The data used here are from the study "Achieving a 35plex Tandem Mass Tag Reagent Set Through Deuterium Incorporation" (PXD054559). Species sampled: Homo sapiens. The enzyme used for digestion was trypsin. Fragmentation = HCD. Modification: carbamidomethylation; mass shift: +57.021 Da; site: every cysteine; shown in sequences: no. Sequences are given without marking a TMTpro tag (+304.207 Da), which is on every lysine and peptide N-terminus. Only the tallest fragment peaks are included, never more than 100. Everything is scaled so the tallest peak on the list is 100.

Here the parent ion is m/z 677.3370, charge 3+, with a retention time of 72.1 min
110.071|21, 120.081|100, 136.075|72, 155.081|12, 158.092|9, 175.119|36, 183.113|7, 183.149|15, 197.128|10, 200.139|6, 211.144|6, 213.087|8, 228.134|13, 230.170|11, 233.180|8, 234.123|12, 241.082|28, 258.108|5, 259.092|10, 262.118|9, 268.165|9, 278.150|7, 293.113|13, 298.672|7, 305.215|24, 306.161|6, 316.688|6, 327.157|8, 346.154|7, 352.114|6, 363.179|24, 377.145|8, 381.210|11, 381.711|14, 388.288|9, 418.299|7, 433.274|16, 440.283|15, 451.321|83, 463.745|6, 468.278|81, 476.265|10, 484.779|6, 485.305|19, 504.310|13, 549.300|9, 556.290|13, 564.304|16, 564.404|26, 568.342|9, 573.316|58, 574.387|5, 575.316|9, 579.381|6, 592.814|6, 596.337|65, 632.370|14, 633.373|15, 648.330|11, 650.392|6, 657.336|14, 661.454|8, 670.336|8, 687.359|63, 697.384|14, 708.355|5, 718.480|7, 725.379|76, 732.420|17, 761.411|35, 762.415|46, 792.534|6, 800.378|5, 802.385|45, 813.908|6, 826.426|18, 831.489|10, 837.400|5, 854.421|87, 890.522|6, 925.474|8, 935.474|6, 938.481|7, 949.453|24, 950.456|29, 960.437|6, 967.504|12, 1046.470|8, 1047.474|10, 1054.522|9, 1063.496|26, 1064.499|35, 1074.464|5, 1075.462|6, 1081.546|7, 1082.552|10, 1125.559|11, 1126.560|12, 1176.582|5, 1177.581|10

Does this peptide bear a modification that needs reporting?
None to report.

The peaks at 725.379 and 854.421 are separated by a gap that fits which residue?
It works out to 129.042, which fits glutamate (E) (residue mass 129.043).

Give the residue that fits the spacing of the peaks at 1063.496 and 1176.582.
Gap 113.086: leucine or isoleucine (L/I), residue mass 113.084.

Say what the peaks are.
m/z 120.081: imm(F)
m/z 136.075: imm(Y)
m/z 158.092: y1-NH3
m/z 175.119: y1
m/z 183.149: int(PL-CO)
m/z 200.139: int(LN-CO)
m/z 211.144: int(PL)
m/z 228.134: int(LN)
m/z 234.123: int(NF-CO)
m/z 241.082: int(EE-H2O)
m/z 258.108: int(QE)
m/z 259.092: int(EE)
m/z 262.118: int(NF)
m/z 268.165: int(PLG)
m/z 305.215: cleaved tag
m/z 306.161: y2
m/z 346.154: y3-NH3
m/z 363.179: y3
m/z 377.145: int(NFD)
m/z 440.283: a1
m/z 468.278: b1
m/z 476.265: y4
m/z 556.290: y5-NH3
m/z 568.342: a2
m/z 573.316: y5
m/z 596.337: b2
m/z 670.336: y6-NH3
m/z 687.359: y6
m/z 697.384: a3
m/z 708.355: b3-NH3
m/z 725.379: b3
m/z 802.385: y7
m/z 826.426: a4
m/z 837.400: b4-NH3
m/z 854.421: b4
m/z 949.453: y8
m/z 950.456: y8 13C
m/z 967.504: b5
m/z 1046.470: y9-NH3
m/z 1047.474: y9-NH3 13C
m/z 1063.496: y9
m/z 1081.546: b6
m/z 1082.552: b6 13C
m/z 1176.582: y10

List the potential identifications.
1) YQEELNFDNPLGMR (confidence 0.99)

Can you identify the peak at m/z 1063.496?
The ion at m/z 1063.496 is y9, corresponding to the last 9 residues (NFDNPLGMR), charge 1+.